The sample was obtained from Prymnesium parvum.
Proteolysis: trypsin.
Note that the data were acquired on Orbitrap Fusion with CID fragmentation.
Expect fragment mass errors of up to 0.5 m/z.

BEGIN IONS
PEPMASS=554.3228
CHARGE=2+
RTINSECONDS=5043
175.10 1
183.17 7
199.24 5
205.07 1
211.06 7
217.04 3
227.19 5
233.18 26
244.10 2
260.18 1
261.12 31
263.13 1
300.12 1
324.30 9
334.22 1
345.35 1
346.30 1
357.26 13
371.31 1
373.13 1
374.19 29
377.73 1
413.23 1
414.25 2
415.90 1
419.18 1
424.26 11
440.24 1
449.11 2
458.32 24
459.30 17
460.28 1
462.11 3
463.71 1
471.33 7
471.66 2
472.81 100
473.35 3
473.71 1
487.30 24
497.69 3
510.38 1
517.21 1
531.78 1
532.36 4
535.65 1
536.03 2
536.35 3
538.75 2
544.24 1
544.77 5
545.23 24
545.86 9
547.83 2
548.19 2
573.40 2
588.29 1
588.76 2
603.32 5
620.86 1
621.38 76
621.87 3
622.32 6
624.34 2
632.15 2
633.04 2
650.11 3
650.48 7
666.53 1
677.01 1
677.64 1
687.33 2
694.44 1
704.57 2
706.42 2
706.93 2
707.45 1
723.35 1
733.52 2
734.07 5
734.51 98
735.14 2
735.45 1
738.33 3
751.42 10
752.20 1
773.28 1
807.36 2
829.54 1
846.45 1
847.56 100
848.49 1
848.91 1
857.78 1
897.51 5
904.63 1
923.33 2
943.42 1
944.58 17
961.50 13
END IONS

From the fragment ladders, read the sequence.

The 2+ precursor ion, m/z 554.3228, has neutral mass 1106.631 Da.

y series, C-terminal end first, starting from the mass of water plus a proton (19.018):
y? 357.26: +338.24 = a stretch of undetermined residues
y? 458.32: +101.06 = T
y? 621.38: +163.06 = Y
y? 734.51: +113.13 = L/I
y? 847.56: +113.05 = L/I
y? 944.58: +97.02 = P
Taking the last y ion from MH+ leaves 163.06 = Y

b series, reading in from the N-terminus, initial value a proton (1.007):
b2 261.12: +260.11 = possibly E + M, or F + L/I, or L/I + M(+15.99), or P + Y
b3 374.19: +113.07 = L/I
b4 487.30: +113.11 = L/I
b5 650.48: +163.18 = Y
b6 751.42: +100.94 = T
b8 961.50: +210.08 = possibly L/I + P
End of the b ladder to MH+ - H2O: 128.13 = K/Q

So far the sequence reads YPLLYT[gap 210.08](K/Q), with masses in place of the unread parts. L = Leu or Ile.

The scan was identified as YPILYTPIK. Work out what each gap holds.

210.08 Da is PI, whose residues add up to 210.137.
Calculated mass 1106.638 Da; observed 1106.631 Da.

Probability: 99%
Fragment matches:
| m/z | ion |
|---|---|
| 233.18 | a2 |
| 261.12 | b2 |
| 357.26 | y3 |
| 374.19 | b3 |
| 424.26 | y7^2 |
| 458.32 | y4 |
| 472.81 | y8^2 |
| 487.30 | b4 |
| 545.23 | precursor-H2O^2 |
| 603.32 | y5-H2O |
| 621.38 | y5 |
| 650.48 | b5 |
| 733.52 | b6-H2O |
| 734.51 | y6 |
| 751.42 | b6 |
| 847.56 | y7 |
| 944.58 | y8 |
| 961.50 | b8 |